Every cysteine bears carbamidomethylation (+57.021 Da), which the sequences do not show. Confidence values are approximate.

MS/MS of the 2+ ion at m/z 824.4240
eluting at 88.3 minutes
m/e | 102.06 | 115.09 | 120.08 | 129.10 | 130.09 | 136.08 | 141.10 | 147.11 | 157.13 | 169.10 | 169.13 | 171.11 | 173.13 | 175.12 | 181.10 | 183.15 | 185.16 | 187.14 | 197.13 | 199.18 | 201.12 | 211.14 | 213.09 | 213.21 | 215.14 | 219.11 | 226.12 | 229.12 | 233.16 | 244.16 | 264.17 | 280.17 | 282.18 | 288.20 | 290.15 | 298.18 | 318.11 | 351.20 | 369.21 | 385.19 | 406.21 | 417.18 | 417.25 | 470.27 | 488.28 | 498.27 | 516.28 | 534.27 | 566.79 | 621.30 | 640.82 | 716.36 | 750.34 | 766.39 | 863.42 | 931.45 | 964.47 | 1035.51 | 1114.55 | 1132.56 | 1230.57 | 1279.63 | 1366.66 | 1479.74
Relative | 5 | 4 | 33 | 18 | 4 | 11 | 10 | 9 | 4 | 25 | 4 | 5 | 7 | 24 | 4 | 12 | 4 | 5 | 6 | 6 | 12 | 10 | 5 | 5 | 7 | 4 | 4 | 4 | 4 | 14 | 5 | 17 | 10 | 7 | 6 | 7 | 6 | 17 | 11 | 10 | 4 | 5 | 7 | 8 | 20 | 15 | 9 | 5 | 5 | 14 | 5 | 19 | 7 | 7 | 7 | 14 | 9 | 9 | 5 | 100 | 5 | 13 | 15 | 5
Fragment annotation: 147.11 -> y1, 406.21 -> y3, 534.27 -> y5, 621.30 -> y6, 750.34 -> y7, 863.42 -> y8, 964.47 -> y9, 1035.51 -> y10, 1132.56 -> y11, 566.79 -> y11 2+, 1279.63 -> y12, 1366.66 -> y13, 1479.74 -> y14, 169.10 -> b2, 282.18 -> b3, 369.21 -> b4, 516.28 -> b5, 129.10 -> y1-H2O, 130.09 -> y1-NH3, 1114.55 -> y11-H2O, 264.17 -> b3-H2O, 351.20 -> b4-H2O, 498.27 -> b5-H2O, 141.10 -> a2, 488.28 -> a5, 173.13 -> internal LS-CO, 183.15 -> internal PL-CO, 187.14 -> internal TL-CO, 197.13 -> internal TL-H2O, 201.12 -> internal LS, 211.14 -> internal PL, 215.14 -> internal TL, 280.17 -> internal PLS-H2O, 298.18 -> internal PLS, 102.06 -> imm E, 120.08 -> imm F
Proposed sequence: APLSFPATLESGACVK, probability 0.99
Modifications: only the fixed ones
Elemental formula: C73H118N18O23S
Monoisotopic mass: 1646.8338 Da
Error: -0.2 ppm
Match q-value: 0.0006
Neutral mass: 1646.833 Da
Cleavage: one end was not made by the enzyme

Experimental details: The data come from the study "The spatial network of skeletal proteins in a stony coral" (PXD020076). Source species: Stylophora pistillata. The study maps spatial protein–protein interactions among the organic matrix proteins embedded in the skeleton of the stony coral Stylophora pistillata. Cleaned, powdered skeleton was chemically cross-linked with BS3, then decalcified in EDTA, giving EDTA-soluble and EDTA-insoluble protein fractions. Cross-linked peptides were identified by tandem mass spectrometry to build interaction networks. Conditions of this sample: material: skeleton (cleaned skeletal powder); treatment: BS3 cross-linking; extract: EDTA-insoluble skeletal organic matrix. The sample was digested using trypsin. Analysis was carried out on Q Exactive HF.